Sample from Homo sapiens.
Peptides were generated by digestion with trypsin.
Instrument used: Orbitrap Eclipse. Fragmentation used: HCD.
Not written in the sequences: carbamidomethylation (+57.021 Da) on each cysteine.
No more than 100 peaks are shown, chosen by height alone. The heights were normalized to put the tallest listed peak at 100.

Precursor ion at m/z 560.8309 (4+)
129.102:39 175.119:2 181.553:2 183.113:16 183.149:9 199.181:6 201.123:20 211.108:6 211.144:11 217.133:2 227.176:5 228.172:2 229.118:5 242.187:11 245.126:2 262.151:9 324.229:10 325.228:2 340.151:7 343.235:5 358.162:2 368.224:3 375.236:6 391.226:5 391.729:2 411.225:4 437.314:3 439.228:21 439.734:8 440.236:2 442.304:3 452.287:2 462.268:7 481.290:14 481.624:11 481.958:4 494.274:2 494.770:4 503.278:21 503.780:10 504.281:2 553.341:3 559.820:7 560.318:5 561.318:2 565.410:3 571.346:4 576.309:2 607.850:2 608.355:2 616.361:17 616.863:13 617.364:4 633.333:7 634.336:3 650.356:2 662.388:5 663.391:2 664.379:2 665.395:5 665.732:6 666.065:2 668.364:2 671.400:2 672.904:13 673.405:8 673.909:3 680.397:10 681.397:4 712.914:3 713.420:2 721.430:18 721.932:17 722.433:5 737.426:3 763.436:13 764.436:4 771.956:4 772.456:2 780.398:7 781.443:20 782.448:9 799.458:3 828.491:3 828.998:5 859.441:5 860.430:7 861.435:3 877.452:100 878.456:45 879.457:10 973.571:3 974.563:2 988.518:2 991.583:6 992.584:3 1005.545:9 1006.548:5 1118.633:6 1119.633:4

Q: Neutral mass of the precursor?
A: From (m/z − 1.00728) × 4 we get 2239.294 Da.

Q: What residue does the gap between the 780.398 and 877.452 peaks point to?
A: Here the gap is 97.054, a match for proline (P) with its residue mass of 97.053.

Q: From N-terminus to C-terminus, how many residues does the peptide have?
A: Length: 20 residues.

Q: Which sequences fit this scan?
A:
1) EVEVKLTPLILKPFGNSISR (0.99)

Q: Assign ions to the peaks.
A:
mz,ion
175.119,y1
183.149,internal PL-CO
199.181,internal LI-CO
201.123,a2
211.108,b2-H2O
211.144,internal PL
227.176,internal LI
228.172,internal VK
229.118,b2
242.187,internal KL
245.126,y2-NH3
262.151,y2
324.229,internal PLI
340.151,b3-H2O
343.235,internal KLT
358.162,b3
375.236,y3
391.226,b7-H2O²⁺
391.729,b7-H2O²⁺+i
437.314,internal PLIL
439.228,y8²⁺
442.304,internal VKLT
462.268,y4
481.290,y13³⁺
481.624,y13³⁺+i
481.958,y13³⁺+2i
494.274,y9-H2O²⁺
494.770,y9-NH3²⁺
503.278,y9²⁺
503.780,y9²⁺+i
504.281,y9²⁺+2i
565.410,internal PLILK
576.309,y5
607.850,y11-NH3²⁺
608.355,y11-NH3²⁺+i
616.361,y11²⁺
616.863,y11²⁺+i
617.364,y11²⁺+2i
633.333,y6
634.336,y6+i
671.400,y18³⁺
672.904,y12²⁺
673.405,y12²⁺+i
673.909,y12²⁺+2i
680.397,b6-H2O
681.397,b6-H2O+i
712.914,y13-NH3²⁺
713.420,y13-NH3²⁺+i
721.430,y13²⁺
721.932,y13²⁺+i
722.433,y13²⁺+2i
763.436,y14-NH3²⁺
771.956,y14²⁺
772.456,y14²⁺+i
780.398,y7
781.443,b7-H2O
782.448,b7-H2O+i
799.458,b7
828.491,y15²⁺
828.998,y15²⁺+i
859.441,y8-H2O
860.430,y8-NH3
861.435,y8-NH3+i
877.452,y8
878.456,y8+i
879.457,y8+2i
988.518,y9-NH3
991.583,b9-H2O
992.584,b9-H2O+i
1005.545,y9
1006.548,y9+i
1118.633,y10
1119.633,y10+i

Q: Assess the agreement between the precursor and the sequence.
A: +0.2 ppm, based on a calculated m/z of 560.8308.